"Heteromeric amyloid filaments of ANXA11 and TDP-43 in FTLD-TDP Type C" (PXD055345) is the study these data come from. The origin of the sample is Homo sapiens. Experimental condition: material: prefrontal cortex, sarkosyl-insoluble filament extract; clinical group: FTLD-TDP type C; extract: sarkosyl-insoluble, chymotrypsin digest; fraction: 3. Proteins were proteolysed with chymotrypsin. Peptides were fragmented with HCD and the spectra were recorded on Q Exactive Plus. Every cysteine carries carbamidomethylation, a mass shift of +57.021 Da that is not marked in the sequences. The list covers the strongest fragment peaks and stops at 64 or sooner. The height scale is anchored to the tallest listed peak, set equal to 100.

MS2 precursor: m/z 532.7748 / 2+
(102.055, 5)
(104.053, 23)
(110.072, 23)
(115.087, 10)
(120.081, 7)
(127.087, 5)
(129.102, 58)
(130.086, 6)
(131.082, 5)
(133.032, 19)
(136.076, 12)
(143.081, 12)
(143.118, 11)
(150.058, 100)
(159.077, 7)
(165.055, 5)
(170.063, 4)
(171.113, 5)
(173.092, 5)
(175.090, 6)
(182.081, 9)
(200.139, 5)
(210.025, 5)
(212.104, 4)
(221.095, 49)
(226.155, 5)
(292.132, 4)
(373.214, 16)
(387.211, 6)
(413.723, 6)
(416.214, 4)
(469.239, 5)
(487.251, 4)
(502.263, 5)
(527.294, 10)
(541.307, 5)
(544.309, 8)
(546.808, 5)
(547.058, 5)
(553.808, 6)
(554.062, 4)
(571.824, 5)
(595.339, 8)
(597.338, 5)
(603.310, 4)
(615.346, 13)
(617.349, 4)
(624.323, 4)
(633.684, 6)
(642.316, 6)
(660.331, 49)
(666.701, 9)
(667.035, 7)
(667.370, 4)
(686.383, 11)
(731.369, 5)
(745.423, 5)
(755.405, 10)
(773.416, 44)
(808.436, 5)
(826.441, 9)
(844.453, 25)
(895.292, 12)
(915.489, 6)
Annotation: y1 +M at 150.058, y2 +A at 221.095, y3 +A at 292.132, b2 +GT at 159.077, b6 at 502.263, b7 +T at 603.310, b8 +G at 660.331, b9 +I at 773.416, b9++ at 387.211, b10 +A at 844.453, b11 +A at 915.489, b3-H2O at 212.104, b8-H2O at 642.316, b9-H2O at 755.405, b10-H2O at 826.441, b10-H2O++ at 413.723, a2 at 131.082, a9 at 745.423, int(AA-CO) at 115.087, int(AA) at 143.081, int(GI-CO) at 143.118, int(GI) at 171.113, int(TA) at 173.092, int(AK) at 200.139, imm. M at 104.053
Best match: GTAKSGTGIAAM (99%)
Theoretical neutral mass: 1063.5332 Da
Precursor error: +1.7 ppm
Explained intensity: 55%
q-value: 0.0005
Protein match: V-type proton ATPase 16 kDa proteolipid subunit c (ATP6V0C, P27449)
Protein positions: 33-44
Species: Homo sapiens
Neutral mass: 1063.535 Da
Order taken from the database: G1-T2, A3-G6